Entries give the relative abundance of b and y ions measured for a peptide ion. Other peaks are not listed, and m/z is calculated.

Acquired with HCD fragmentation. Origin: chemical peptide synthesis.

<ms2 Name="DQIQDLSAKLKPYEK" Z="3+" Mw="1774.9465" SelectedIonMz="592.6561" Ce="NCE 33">
<mz>147.113 244.093 276.155 357.177 439.219 453.276 488.795 532.311 536.271 588.853 646.366 664.366 669.375 710.396 766.938 777.451 905.545 976.583 1063.615 1176.699 1291.726</mz>
<intensity>11 100 8 24 3 2 4 13 46 21 39 13 6 60 76 14 8 7 11 4 8</intensity>
<label>"y1" "b2" "y2" "b3" "y3" "y7^2+" "y8^2+" "y9^2+" "y4" "y10^2+" "y11^2+" "y5" "b12^2+" "y12^2+" "y13^2+" "y6" "y7" "y8" "y9" "y10" "y11"</label>
</ms2>

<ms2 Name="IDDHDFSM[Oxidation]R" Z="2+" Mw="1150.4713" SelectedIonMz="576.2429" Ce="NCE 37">
<mz>175.119 229.118 404.674 409.186 462.187 481.204 519.701 556.255 596.231 671.282 743.299 808.341 830.332 923.368 1038.395</mz>
<intensity>86 32 89 21 32 21 57 61 46 100 18 14 7 4 11</intensity>
<label>"y1" "b2" "y6^2+" "y3" "y7^2+" "b4" "y8^2+" "y4" "b5" "y5" "b6" "y6" "b7" "y7" "y8"</label>
</ms2>

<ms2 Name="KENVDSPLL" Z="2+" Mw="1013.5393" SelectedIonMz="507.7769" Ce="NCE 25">
<mz>132.102 245.186 258.145 337.161 342.239 372.188 385.688 429.271 442.230 471.256 544.298 586.283 673.315 770.368 883.452</mz>
<intensity>62 6 1 4 22 10 47 6 9 8 2 10 69 5 100</intensity>
<label>"y1" "y2" "b2" "b6^2+" "y3" "b3" "b7^2+" "y4" "b8^2+" "b4" "y5" "b5" "b6" "b7" "b8"</label>
</ms2>

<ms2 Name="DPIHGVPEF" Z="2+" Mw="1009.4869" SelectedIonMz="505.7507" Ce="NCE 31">
<mz>166.086 295.129 310.164 326.171 358.690 392.182 423.211 463.230 520.251 619.320 716.373 845.415</mz>
<intensity>74 4 4 2 11 39 1 16 56 100 4 22</intensity>
<label>"y1" "y2" "b6^2+" "b3" "b7^2+" "y3" "b8^2+" "b4" "b5" "b6" "b7" "b8"</label>
</ms2>

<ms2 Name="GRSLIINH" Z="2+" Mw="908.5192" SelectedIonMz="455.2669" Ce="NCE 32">
<mz>156.077 214.130 264.169 270.120 301.162 383.204 414.246 496.288 527.330 640.414 696.404 754.457</mz>
<intensity>100 6 1 25 4 5 16 3 57 40 3 71</intensity>
<label>"y1" "b2" "b5^2+" "y2" "b3" "y3" "b4" "y4" "b5" "b6" "y6" "b7"</label>
</ms2>

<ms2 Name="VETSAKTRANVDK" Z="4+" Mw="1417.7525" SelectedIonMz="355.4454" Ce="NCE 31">
<mz>147.113 229.118 262.140 334.861 351.698 361.208 363.872 397.554 402.222 440.569 466.270 475.251 501.788 529.783 545.304 595.828 702.389 803.437 931.532 944.516</mz>
<intensity>50 10 26 4 4 5 27 32 39 5 46 2 50 4 100 29 4 15 4 6</intensity>
<label>"y1" "b2" "y2" "y9^3+" "y6^2+" "y3" "y10^3+" "y11^3+" "y7^2+" "y12^3+" "y8^2+" "y4" "y9^2+" "b10^2+" "y10^2+" "y11^2+" "y6" "y7" "y8" "b9"</label>
</ms2>

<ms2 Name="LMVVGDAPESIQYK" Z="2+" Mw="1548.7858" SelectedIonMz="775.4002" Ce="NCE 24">
<mz>147.113 245.132 310.176 344.200 432.727 438.235 443.269 500.290 551.319 603.804 615.317 638.351 653.338 686.354 718.858 767.393 864.446 912.450 935.483 1050.510 1107.532 1112.566 1206.600 1240.624 1305.668</mz>
<intensity>2 64 6 60 1 9 14 5 2 8 5 5 18 12 3 2 61 1 24 19 100 1 51 2 19</intensity>
<label>"y1" "b2" "y2" "b3" "y7^2+" "y3" "b4" "b5" "y4" "y11^2+" "b6" "y5" "y12^2+" "b7" "y13^2+" "y6" "y7" "b9" "y8" "y9" "y10" "b11" "y11" "b12" "y12"</label>
</ms2>

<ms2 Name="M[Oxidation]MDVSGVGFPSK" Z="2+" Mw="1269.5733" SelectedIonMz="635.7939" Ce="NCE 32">
<mz>147.113 234.145 279.083 331.198 394.110 478.266 493.179 535.287 580.211 634.356 637.232 691.377 736.300 778.409 793.322 877.478 940.390 992.505 1123.545</mz>
<intensity>9 10 34 100 42 8 8 27 2 7 2 21 1 53 2 25 1 41 9</intensity>
<label>"y1" "y2" "b2" "y3" "b3" "y4" "b4" "y5" "b5" "y6" "b6" "y7" "b7" "y8" "b8" "y9" "b9" "y10" "y11"</label>
</ms2>

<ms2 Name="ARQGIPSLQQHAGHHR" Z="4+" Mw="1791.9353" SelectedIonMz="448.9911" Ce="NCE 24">
<mz>175.119 207.116 228.146 263.658 312.178 356.204 413.226 423.218 429.902 485.739 506.258 526.310 542.281 577.295 585.797 634.324 710.394 714.354 842.413</mz>
<intensity>3 2 1 3 4 2 33 70 4 5 4 38 10 5 20 100 2 2 2</intensity>
<label>"y1" "b4^2+" "b2" "b5^2+" "y2" "b3" "b4" "y11^3+" "b12^3+" "y8^2+" "y4" "b5" "y9^2+" "y5" "y10^2+" "y11^2+" "b7" "y6" "y7"</label>
</ms2>

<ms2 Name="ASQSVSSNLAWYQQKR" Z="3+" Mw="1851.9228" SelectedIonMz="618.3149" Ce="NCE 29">
<mz>159.076 175.119 287.135 303.214 361.701 374.167 431.272 454.741 473.235 490.259 546.801 559.331 603.823 647.339 690.855 722.394 740.389 783.905 839.913 847.934 874.427 891.450 908.474 979.511 1092.595 1206.638 1293.670 1380.702</mz>
<intensity>12 7 4 4 3 5 4 6 5 5 5 11 10 24 100 26 35 88 19 14 2 5 33 28 5 3 2 5</intensity>
<label>"b2" "y1" "b3" "y2" "y5^2+" "b4" "y3" "y6^2+" "b5" "y7^2+" "y8^2+" "y4" "y9^2+" "y10^2+" "y11^2+" "y5" "y12^2+" "y13^2+" "b15^2+" "y14^2+" "b9" "y15^2+" "y6" "y7" "y8" "y9" "y10" "y11"</label>
</ms2>

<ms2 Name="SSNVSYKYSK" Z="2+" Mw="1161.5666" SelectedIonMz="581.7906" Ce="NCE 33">
<mz>147.113 175.071 234.145 289.114 388.183 397.208 437.737 494.759 525.303 538.275 688.366 775.398 874.467 929.436 988.510</mz>
<intensity>37 17 56 25 10 33 3 11 19 10 21 100 28 2 17</intensity>
<label>"y1" "b2" "y2" "b3" "b4" "y3" "y7^2+" "y8^2+" "y4" "y9^2+" "y5" "y6" "y7" "b8" "y8"</label>
</ms2>

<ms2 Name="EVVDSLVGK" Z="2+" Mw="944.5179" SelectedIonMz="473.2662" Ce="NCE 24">
<mz>147.113 204.134 229.118 303.203 328.187 359.211 416.287 503.319 618.346 717.414</mz>
<intensity>11 76 43 28 2 27 12 42 100 60</intensity>
<label>"y1" "y2" "b2" "y3" "b3" "y7^2+" "y4" "y5" "y6" "y7"</label>
</ms2>

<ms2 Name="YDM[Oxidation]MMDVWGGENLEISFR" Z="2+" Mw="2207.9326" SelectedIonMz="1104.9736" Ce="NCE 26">
<mz>175.119 322.187 409.219 426.133 522.303 651.346 688.214 764.430 803.241 878.473 902.309 965.928 1007.516 1064.537 1088.389 1121.559 1145.410 1307.638 1406.706 1521.733</mz>
<intensity>10 5 49 5 26 18 5 10 21 21 38 5 8 31 23 97 5 100 15 13</intensity>
<label>"y1" "y2" "y3" "b3" "y4" "y5" "b5" "y6" "b6" "y7" "b7" "y16^2+" "y8" "y9" "b8" "y10" "b9" "y11" "y12" "y13"</label>
</ms2>